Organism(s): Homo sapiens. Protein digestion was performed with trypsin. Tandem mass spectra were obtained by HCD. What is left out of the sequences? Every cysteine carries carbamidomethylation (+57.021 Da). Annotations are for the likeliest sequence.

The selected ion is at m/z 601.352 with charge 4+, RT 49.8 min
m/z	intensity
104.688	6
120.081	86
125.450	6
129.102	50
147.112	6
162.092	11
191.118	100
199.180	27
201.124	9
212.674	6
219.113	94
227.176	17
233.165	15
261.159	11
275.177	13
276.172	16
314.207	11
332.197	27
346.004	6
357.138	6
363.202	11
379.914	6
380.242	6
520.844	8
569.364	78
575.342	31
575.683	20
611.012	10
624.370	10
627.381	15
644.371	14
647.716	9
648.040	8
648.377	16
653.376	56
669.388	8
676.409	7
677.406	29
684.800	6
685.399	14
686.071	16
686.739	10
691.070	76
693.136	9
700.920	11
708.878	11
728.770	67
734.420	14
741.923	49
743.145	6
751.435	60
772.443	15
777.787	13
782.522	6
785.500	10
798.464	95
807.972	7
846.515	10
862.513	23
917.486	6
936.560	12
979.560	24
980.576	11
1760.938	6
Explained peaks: 120.08: F immonium; 129.10: y1-18; 147.11: y1; 191.12: a2; 199.18: internal II-28; 201.12: internal IS; 219.11: b2; 227.18: internal II; 233.17: internal FI-28; 261.16: internal FI; 276.17: internal FK; 314.21: internal IIS; 332.20: b3; 363.20: internal SFK; 379.91: y10^3; 520.84: y9^2; 569.36: y10^2; 575.34: y15^3; 624.37: y16^3; 653.38: y17^3; 677.41: y12^2; 691.07: y18^3; 708.88: b13-17^2; 728.77: y19^3; 741.92: y13^2; 777.79: y20^3; 798.46: y14^2; 862.51: y15^2; 979.56: y17^2
Candidate sequences:
* AFIISFKLETDPAIVINRARK, 99%
Modified residues: none
Chemical formula: C111H184N30O29
Theoretical neutral mass: 2401.3846 Da
Explained intensity: 73%
Bond coverage: 12 of 20
Source protein: Phosphopantothenate--cysteine ligase (PPCS, Q9HAB8)
Location: 225-245
Protein's organism: Homo sapiens
Observed mass: 2401.379 Da
Stretches of unproven order: T10-D11, A13-R20